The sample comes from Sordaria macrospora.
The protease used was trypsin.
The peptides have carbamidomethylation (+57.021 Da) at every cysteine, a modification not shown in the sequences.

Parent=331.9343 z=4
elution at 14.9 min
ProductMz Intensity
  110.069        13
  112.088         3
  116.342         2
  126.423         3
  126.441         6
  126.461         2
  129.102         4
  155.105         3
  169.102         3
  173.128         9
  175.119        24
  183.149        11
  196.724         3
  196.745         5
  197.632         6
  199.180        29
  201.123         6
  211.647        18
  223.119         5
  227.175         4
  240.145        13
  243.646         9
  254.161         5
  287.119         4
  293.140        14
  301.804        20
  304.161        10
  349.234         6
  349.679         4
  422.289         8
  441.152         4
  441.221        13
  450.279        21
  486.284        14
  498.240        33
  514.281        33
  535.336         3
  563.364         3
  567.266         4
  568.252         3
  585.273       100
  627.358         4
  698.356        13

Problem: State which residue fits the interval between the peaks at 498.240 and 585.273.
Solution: Peak-to-peak difference 87.033; matches serine (S), residue mass 87.032.

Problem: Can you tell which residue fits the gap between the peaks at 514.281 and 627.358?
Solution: Subtraction gives 113.077, which matches the residue mass of leucine or isoleucine (L/I) (113.084).

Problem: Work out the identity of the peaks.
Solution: 175.119: y1 +R | 304.161: y2 +E | 441.221: y3 +H | 498.240: y4 +G | 585.273: y5 +S | 293.140: y5^2 | 698.356: y6 +L | 349.679: y6^2 | 514.281: b4 | 627.358: b5 +L | 567.266: y5-18 | 568.252: y5-17 | 240.145: b2-64 | 287.119: b2-17 | 450.279: b4-64 | 563.364: b5-64 | 486.284: a4 | 173.128: int(LS-28) | 199.180: int(IL-28) | 201.123: int(LS) | 227.175: int(IL) | 254.161: int(RP) | 110.069: imm. H | 112.088: imm. R-17

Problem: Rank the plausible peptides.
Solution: {"M(ox)RPILLSGHER": "secure"}

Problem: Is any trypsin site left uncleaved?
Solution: None were missed.

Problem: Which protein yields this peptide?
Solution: Eukaryotic translation initiation factor 3 subunit I (TIF34, A0A8S9A240), residues 1 to 11.

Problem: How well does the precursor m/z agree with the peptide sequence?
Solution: The error is 0.0 ppm relative to the theoretical m/z of 331.9343.